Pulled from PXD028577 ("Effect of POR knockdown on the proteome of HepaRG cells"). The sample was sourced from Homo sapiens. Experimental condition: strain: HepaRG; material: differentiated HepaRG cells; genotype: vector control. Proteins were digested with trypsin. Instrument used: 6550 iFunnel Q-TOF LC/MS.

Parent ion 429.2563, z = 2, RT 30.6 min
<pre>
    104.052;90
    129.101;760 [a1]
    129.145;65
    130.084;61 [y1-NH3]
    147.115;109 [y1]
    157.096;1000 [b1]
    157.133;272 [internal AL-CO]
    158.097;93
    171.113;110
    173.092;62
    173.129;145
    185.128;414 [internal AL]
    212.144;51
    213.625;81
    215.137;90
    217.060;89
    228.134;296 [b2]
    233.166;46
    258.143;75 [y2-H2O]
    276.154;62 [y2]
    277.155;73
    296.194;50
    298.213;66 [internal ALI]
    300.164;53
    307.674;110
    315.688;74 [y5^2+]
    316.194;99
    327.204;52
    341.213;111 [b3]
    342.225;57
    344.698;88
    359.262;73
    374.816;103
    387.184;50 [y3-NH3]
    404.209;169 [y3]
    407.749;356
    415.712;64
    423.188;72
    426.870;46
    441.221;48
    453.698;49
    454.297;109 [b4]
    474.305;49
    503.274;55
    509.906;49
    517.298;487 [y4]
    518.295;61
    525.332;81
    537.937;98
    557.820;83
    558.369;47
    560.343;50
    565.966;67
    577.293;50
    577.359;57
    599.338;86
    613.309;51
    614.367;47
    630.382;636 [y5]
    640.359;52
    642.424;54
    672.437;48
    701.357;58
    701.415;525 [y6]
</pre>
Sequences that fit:
  (carb)-LALIQEK (85%)
Calculated monoisotopic mass: 856.5018 Da
Error: -4.4 ppm
Backbone bonds with an ion: 6 of 6
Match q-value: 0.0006
Protein match: Glutathione S-transferase A2 (GSTA2, P09210)
Position in protein: 121-127
Species: Homo sapiens
Residues whose order the peaks leave open: none